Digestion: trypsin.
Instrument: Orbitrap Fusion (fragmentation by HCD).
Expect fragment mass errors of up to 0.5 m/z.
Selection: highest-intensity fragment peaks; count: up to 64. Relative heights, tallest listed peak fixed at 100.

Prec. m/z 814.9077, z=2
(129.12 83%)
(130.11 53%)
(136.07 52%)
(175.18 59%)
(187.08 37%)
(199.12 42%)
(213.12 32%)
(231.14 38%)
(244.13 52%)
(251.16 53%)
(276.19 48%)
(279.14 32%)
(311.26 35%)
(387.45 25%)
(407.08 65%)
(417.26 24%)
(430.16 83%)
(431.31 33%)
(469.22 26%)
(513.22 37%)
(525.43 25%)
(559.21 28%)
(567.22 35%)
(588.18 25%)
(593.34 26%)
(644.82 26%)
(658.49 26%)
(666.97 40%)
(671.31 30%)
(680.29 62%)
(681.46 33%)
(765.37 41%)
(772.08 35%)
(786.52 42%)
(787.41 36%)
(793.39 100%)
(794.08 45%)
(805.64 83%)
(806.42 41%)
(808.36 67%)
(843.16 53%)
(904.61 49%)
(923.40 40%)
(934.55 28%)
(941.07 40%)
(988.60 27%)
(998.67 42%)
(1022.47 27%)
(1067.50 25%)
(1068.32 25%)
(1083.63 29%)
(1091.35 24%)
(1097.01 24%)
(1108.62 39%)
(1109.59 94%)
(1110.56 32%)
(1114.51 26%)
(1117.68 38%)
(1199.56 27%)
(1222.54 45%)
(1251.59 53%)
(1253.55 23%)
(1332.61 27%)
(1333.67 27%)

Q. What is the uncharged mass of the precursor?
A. 1627.801 Da, obtained as 2 × (m/z − 1.00728).

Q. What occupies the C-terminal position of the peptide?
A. Residue: lysine (K).

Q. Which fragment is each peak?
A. y1-H2O (129.12), a2 (251.16), y2 (276.19), b2 (279.14), b3 (407.08), y4 (430.16), y4 13C (431.31), y5 (567.22), y6 (680.29), y6 13C (681.46), prec-H2O++ (805.64), y8 (923.40), y9 (1022.47), y10 (1109.59), y10 13C (1110.56), b10 (1199.56), y11 (1222.54), y12-H2O (1332.61), y12-H2O 13C (1333.67)

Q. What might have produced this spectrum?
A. MFQLSVQDIHPGEK
P(correct): 99%

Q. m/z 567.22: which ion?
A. The signal at m/z 567.22 is annotated y5: the last 5 residues (HPGEK), charge 1+.